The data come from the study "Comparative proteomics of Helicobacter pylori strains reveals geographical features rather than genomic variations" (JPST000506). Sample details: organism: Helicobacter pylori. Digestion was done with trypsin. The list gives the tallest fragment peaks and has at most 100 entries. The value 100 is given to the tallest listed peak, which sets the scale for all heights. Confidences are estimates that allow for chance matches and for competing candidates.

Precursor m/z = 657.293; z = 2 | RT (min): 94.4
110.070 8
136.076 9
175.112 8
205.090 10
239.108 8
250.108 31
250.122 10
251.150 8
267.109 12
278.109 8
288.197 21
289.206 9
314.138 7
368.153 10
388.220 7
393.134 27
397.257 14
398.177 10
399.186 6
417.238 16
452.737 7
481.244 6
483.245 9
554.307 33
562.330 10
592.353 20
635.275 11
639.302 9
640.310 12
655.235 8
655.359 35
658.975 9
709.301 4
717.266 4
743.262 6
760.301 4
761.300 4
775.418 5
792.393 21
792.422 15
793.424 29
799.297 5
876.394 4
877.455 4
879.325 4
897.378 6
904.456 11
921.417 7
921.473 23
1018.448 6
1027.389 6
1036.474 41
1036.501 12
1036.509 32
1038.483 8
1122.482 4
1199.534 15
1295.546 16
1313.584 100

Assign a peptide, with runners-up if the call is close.
1. (cam)-GYDEHTHELR	0.85

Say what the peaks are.
precursor at 1313.584; y8 at 1036.474; y5 at 655.359; y4 at 554.307; b3 at 393.134; y2 at 288.197; y3 at 417.238; y6 at 792.422; y9 at 1199.534; a2 at 250.122; int EHT at 368.153; immonium Y at 136.076; b2 at 278.109; immonium H at 110.070; y8-H2O at 1018.448; b6 at 760.301; b7-H2O at 879.325

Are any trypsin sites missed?
No missed sites.

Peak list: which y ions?
y2, y3, y4, y5, y6, y8 and y9.